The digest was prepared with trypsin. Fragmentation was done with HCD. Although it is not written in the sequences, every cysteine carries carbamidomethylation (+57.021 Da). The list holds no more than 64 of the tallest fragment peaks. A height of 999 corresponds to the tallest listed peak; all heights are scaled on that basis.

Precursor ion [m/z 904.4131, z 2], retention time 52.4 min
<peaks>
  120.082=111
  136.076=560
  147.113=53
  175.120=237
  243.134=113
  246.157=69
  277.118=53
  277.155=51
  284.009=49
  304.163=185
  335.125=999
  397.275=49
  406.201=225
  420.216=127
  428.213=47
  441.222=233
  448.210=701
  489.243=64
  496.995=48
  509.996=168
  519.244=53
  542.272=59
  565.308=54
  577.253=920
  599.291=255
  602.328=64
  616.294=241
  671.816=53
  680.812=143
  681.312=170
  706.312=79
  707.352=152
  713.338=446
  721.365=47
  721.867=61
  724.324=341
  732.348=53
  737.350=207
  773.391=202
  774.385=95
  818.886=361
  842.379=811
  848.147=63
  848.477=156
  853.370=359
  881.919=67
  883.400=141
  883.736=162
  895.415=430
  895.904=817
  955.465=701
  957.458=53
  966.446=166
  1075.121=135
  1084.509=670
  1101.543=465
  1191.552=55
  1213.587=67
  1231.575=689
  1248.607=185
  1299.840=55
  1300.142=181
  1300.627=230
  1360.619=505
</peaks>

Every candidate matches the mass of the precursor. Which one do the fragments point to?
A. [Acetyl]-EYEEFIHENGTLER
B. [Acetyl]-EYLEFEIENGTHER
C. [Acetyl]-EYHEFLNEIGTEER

Answer: B
b and y ion matches: 7 for A, 21 for B and 5 for C.

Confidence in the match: 0.99
Fragment annotation:
120.082  imm. F
136.076  imm. Y
175.120  y1
243.134  internal LE
277.118  internal EF
277.155  internal YL
304.163  y2
335.125  b2
406.201  internal YLE
420.216  a3
441.222  y3
448.210  b3
519.244  internal LEFE
542.272  y4
577.253  b4
599.291  y5
616.294  y10^2
671.816  y11-H2O^2
680.812  y11^2
681.312  y11^2+i
706.312  b5-H2O
713.338  y6
724.324  b5
737.350  y12^2
818.886  y13^2
842.379  y7
853.370  b6
895.415  p-H2O^2
895.904  p-NH3^2
955.465  y8
966.446  b7
1084.509  y9
1231.575  y10
1360.619  y11